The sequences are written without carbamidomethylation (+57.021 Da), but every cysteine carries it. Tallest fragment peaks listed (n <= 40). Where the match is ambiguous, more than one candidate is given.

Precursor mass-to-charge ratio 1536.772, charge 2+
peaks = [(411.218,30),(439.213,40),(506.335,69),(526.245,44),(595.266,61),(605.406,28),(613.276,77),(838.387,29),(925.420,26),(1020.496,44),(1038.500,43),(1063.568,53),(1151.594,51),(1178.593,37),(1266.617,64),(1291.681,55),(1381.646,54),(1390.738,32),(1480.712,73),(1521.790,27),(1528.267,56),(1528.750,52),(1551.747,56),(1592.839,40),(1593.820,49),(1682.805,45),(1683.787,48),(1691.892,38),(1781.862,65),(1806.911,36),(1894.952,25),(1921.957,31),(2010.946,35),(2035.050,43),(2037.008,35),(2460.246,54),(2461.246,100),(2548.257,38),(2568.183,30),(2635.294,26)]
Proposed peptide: VMAHSSPQSILDDVAMVLDEEAEVFIVK [0.99]
Modified residues: none
Theoretical neutral mass: 3071.5195 Da
Explained intensity: 83%
Protein: RNA-binding protein 25 (RBM25, P49756)
Species: Homo sapiens
Fragment matches: y4 = 506.335, y5 +V = 605.406, y9 = 1063.568, y10 +D = 1178.593, y11 +L = 1291.681, y12 +V = 1390.738, y13 +M = 1521.790, y14 +A = 1592.839, y15 +V = 1691.892, y16 +D = 1806.911, y17 +D = 1921.957, y18 +L = 2035.050, y22 = 2460.246, b4 = 439.213, b5 +S = 526.245, b6 +S = 613.276, b8 +PQ = 838.387, b9 +S = 925.420, b10 +I = 1038.500, b11 +L = 1151.594, b12 +D = 1266.617, b13 +D = 1381.646, b14 +V = 1480.712, b15 +A = 1551.747, b16 +M = 1682.805, b17 +V = 1781.862, b18 +L = 1894.952, b6-H2O = 595.266, b10-H2O = 1020.496, a4 = 411.218, parent-NH3(2+) = 1528.267, y22+i = 2461.246

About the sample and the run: The sample derives from Homo sapiens. Sample conditions: strain: U2OS; treatment: hydroxyurea; time: 24 h; extract: His10-SUMO-2 conjugate purification (denaturing). The protease used was trypsin. The fragmentation method was HCD.